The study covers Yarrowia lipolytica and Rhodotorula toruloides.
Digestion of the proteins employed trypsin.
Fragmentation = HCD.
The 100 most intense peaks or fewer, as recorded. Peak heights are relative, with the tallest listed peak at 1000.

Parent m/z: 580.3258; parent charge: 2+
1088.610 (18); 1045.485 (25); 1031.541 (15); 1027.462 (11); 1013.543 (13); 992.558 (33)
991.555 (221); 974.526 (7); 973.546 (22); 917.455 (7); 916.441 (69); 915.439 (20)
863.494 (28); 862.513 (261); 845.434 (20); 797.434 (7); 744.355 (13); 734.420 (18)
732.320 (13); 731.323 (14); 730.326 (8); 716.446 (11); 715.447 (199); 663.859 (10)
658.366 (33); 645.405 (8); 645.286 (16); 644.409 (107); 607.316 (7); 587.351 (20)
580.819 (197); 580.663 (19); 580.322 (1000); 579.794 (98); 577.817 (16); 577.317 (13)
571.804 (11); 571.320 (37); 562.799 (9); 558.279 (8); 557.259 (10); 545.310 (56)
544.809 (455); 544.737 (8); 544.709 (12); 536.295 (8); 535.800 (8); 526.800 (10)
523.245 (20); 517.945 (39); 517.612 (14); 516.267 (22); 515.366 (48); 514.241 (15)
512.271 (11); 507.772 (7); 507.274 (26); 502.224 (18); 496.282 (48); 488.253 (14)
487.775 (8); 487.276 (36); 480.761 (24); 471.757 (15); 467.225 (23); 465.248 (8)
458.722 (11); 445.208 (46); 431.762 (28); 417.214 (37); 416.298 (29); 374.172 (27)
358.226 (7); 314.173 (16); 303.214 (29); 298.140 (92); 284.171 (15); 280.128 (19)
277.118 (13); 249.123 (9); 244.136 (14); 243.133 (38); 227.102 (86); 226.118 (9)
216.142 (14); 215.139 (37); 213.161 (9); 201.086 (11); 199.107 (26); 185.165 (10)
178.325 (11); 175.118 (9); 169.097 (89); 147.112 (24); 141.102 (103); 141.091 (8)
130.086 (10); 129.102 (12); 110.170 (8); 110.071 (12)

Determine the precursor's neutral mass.
Subtract 1.00728 from the m/z and multiply the result by 2: 1158.637 Da.

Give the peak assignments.
y1 +K (147.112), y2 +R (303.214), y3 +I (416.298), y4 +V (515.366), y5 +E (644.409), y6 +A (715.447), y6++ (358.226), y7 +F (862.513), y7++ (431.762), y8 +E (991.555), y8++ (496.282), y9 +P (1088.610), y9++ (544.809), b2 +AP (169.097), b3 +E (298.140), b4 +F (445.208), b6 +AE (645.286), b7 +V (744.355), b9 +IR (1013.543), b9++ (507.274), y1-H2O (129.102), y1-NH3 (130.086), y8-H2O (973.546), y8-NH3 (974.526), y8-H2O++ (487.276), y9-H2O++ (535.800), b3-H2O (280.128), a2 (141.102), a4 (417.214), parent-H2O++ (571.320), VI-CO internal (185.165), PE-CO internal (199.107), AE internal (201.086), VI internal (213.161), PE internal (227.102), EF-CO internal (249.123), EF internal (277.118), PEF internal (374.172), y8-H2O++ isotope (487.775), b9++ isotope (507.772), y9++ isotope (545.310), y6 isotope (716.446), y8 isotope (992.558)

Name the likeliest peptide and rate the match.
APEFAEVIRK
Confidence: near certain

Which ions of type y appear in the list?
y1, y2, y3, y4, y5, y6, y7, y8 and y9.

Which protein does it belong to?
2-methoxy-6-polyprenyl-1,4-benzoquinol methylase, mitochondrial (COQ5, A0A061B129, Rhodotorula toruloides), residues 289 to 298; number of other genes with the same peptide: 1.